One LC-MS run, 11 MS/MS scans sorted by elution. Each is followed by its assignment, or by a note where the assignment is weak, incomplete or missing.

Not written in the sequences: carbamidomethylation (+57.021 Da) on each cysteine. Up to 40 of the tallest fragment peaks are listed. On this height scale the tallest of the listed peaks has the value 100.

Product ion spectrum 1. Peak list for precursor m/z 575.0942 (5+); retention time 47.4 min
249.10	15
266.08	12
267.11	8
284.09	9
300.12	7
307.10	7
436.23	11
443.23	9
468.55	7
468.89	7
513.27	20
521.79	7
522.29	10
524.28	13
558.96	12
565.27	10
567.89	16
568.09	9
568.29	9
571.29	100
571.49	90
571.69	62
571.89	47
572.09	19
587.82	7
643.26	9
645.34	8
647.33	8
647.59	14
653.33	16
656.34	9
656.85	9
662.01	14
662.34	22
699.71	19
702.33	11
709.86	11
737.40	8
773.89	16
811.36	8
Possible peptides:
* EHQEHLIATHKQEIEHHEEAIRR at M+1 (high)
Fragment annotation:
* 249.10 = b2-H2O
* 267.11 = b2
* 524.28 = y8++
* 558.96 = y13+++
* 571.29 = precursor-H2O^5
* 571.49 = precursor-NH3^5
* 571.69 = precursor-NH3^5 M+1
* 571.89 = precursor-NH3^5 M+2
* 572.09 = precursor-NH3^5 M+3
* 643.26 = b5-H2O
* 645.34 = y10++
* 662.01 = y16+++
* 662.34 = y16+++ M+1
* 699.71 = y17+++
* 709.86 = y11++
* 737.40 = y18+++
* 773.89 = y12++

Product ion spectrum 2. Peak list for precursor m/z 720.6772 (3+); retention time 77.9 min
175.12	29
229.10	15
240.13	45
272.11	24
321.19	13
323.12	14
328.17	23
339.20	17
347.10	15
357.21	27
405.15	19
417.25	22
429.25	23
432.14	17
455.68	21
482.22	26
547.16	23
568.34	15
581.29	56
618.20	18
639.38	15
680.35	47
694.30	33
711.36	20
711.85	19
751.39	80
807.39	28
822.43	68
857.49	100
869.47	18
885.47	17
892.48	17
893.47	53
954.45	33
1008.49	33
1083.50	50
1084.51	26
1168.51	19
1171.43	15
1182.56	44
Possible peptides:
* EHEESNTTCTIPMVIVGNK at M+1 (low)
Fragment annotation:
* 405.15 = b7-H2O++
* 417.25 = y4
* 429.25 = y8++
* 455.68 = b8-H2O++
* 857.49 = y8
* 1171.43 = b10-H2O

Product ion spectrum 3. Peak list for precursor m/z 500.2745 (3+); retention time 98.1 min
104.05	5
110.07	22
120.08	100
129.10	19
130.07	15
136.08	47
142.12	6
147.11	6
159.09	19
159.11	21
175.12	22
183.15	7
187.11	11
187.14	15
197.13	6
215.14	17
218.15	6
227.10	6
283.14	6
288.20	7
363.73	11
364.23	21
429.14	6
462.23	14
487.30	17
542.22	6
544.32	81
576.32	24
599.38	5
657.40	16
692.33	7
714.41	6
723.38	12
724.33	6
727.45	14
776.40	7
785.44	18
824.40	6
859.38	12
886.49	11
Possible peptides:
* MCHLLSVIGGALAR at M+1 (high)
Fragment annotation:
* 104.05 = Imm-M
* 110.07 = Imm-H
* 175.12 = y1
* 364.23 = int. HLL
* 429.14 = b3
* 487.30 = y5
* 542.22 = b4
* 544.32 = y6
* 657.40 = y7
* 724.33 = b6-H2O

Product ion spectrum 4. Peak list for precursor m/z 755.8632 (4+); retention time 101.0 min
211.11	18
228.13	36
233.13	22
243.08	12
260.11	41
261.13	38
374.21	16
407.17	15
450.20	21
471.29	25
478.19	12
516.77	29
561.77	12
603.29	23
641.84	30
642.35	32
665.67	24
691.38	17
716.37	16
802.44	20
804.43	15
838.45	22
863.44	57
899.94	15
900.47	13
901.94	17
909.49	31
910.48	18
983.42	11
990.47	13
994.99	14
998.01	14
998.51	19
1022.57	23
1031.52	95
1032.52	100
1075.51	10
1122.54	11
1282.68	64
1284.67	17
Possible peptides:
* AINCEVIACSVDSEYSHLAWTNVPRK at M+1 (very low)
* AIN[Deamidated]CEVIACSVDSEYSHLAWTNVPRK (very low)
Fragment annotation for the first candidate:
* 901.94 = y15++
* 994.99 = y17++

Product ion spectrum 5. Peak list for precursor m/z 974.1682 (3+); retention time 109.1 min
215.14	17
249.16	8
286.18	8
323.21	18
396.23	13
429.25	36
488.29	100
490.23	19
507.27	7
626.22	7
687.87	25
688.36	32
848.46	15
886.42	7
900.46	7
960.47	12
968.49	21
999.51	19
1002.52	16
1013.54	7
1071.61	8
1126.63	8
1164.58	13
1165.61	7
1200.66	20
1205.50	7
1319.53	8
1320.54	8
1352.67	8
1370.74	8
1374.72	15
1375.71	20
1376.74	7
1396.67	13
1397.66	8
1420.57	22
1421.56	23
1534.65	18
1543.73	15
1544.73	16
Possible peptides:
* TLAMANFHLPGDAGFPLNAMYQKPANK at M+3 (high)
Fragment annotation:
* 215.14 = b2
* 286.18 = b3
* 396.23 = int. PLNA
* 429.25 = y4
* 687.87 = y12++
* 688.36 = y12++ M+1
* 848.46 = y7
* 886.42 = b8
* 999.51 = b9
* 1164.58 = y10
* 1374.72 = y12
* 1396.67 = b14
* 1543.73 = b15
* 1544.73 = b15 M+1

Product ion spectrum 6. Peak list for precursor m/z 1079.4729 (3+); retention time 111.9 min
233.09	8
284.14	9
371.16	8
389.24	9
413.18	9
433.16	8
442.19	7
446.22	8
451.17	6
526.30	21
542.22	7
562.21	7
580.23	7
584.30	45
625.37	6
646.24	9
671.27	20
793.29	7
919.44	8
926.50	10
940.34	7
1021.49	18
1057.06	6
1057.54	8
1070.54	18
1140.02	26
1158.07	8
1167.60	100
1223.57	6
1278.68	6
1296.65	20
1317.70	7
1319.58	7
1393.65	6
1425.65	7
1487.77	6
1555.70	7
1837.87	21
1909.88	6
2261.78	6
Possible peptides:
* SMMTFMNNPTGDAPWEEEPGSSDVVHLEK at M+1 (high)
Fragment annotation:
* 233.09 = int. MT
* 284.14 = int. PW
* 371.16 = int. PTGD
* 389.24 = y3
* 413.18 = int. PWE
* 433.16 = b4-H2O
* 442.19 = int. PTGDA
* 451.17 = b4
* 526.30 = y4
* 542.22 = int. PWEE
* 580.23 = b5-H2O
* 584.30 = y11++
* 625.37 = y5
* 671.27 = int. PWEEE
* 919.44 = y16++
* 926.50 = y8
* 940.34 = b8-NH3
* 1070.54 = y10
* 1140.02 = y21++
* 1167.60 = y11
* 1296.65 = y12
* 1319.58 = y24++
* 1837.87 = y16

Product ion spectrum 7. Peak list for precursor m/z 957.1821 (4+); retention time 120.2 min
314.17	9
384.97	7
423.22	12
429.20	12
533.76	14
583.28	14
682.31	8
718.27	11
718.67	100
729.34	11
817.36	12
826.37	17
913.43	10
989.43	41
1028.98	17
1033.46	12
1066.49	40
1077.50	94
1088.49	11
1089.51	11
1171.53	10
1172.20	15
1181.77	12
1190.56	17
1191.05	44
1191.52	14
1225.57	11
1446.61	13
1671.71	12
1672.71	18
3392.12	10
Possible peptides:
* AEIDEAVECAKN[Deamidated]DPEPPLDDLFMHVYSGGTYADR (low)
* AEIDEAVECAKNDPEPPLDDLFMHVYSGGTYADR at M+1 (very low)
Fragment annotation for the first candidate:
* 314.17 = b3
* 423.22 = int. PPLD
* 429.20 = b4
* 682.31 = y6
* 718.67 = y19+++
* 826.37 = y8
* 913.43 = y24+++
* 989.43 = y9
* 1028.98 = y18++
* 1033.46 = y27+++
* 1066.49 = y28+++
* 1077.50 = y19++
* 1088.49 = y10
* 1171.53 = y31+++
* 1190.56 = y21++
* 1225.57 = y11
* 1446.61 = b13
* 1672.71 = b15

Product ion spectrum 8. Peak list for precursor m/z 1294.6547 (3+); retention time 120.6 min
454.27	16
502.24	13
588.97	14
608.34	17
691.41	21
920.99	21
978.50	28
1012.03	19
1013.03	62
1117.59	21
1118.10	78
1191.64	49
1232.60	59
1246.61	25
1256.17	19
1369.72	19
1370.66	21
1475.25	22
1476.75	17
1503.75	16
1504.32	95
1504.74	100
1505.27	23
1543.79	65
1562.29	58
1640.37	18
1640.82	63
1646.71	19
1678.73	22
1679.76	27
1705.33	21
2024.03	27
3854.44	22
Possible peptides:
* IVTSAEGTDGPDNIEFPLPSPAKPLSPGNPSWANYIK at M+2 (high)
Fragment annotation:
* 454.27 = b5-H2O
* 608.34 = y5
* 978.50 = y8
* 1117.59 = y21++
* 1246.61 = y11
* 1370.66 = b14
* 1475.25 = y27++
* 1503.75 = y28++
* 1543.79 = y14
* 2024.03 = y19

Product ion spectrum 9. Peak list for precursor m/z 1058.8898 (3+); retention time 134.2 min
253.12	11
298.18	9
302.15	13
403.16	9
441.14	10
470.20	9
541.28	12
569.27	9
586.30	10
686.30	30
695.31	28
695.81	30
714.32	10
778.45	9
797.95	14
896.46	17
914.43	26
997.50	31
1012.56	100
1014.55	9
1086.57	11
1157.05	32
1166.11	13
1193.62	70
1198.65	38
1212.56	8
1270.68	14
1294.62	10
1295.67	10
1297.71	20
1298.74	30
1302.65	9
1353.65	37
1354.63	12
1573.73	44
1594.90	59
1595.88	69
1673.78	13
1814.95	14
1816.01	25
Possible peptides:
* MGIANVASVCLEIGYPTVVSVPHSIINGFK at M+2 (high)
Fragment annotation:
* 298.18 = int. PTV
* 302.15 = b3
* 403.16 = int. CLE
* 470.20 = b5-NH3
* 569.27 = b6-NH3
* 586.30 = b6
* 778.45 = y7
* 797.95 = y15++
* 1012.56 = y9
* 1198.65 = y11
* 1594.90 = y15

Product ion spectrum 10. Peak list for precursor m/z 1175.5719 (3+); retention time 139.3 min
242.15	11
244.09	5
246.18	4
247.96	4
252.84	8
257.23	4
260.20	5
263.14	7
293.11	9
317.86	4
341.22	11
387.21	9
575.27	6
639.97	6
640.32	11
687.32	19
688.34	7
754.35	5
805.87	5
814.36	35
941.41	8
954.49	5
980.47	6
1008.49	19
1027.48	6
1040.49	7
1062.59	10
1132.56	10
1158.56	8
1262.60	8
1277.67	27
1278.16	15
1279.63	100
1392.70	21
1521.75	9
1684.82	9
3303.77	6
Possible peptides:
* ILCWNPNEQTAGNEIVYELPTTAQWSFDVK at M+1 (high)
Fragment annotation:
* 244.09 = int. NE
* 246.18 = y2
* 263.14 = int. VY
* 293.11 = int. YE
* 387.21 = b3
* 640.32 = y11++
* 687.32 = b5
* 688.34 = y12-NH3++
* 980.47 = y8
* 1027.48 = b8
* 1262.60 = y11-NH3
* 1279.63 = y11
* 1392.70 = y12
* 1521.75 = y13
* 1684.82 = y14

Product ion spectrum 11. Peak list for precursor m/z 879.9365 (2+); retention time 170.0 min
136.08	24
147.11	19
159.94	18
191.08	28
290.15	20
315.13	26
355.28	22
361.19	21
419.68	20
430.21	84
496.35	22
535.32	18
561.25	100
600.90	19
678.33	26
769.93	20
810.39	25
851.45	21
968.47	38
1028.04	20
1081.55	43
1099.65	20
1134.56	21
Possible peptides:
* [Carbamyl]-FVASMVLSAAGDSLGYK (low)
Fragment annotation:
* 136.08 = Imm-Y
* 147.11 = y1
* 191.08 = b1
* 290.15 = b2
* 361.19 = b3
* 430.21 = b4-H2O
* 561.25 = b5-H2O
* 678.33 = b6
* 810.39 = y8
* 968.47 = y10
* 1081.55 = y11

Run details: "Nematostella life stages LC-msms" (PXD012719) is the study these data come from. Taxonomy: Nematostella vectensis. Digestion: trypsin. Fragment spectra were generated by HCD and measured on Q Exactive.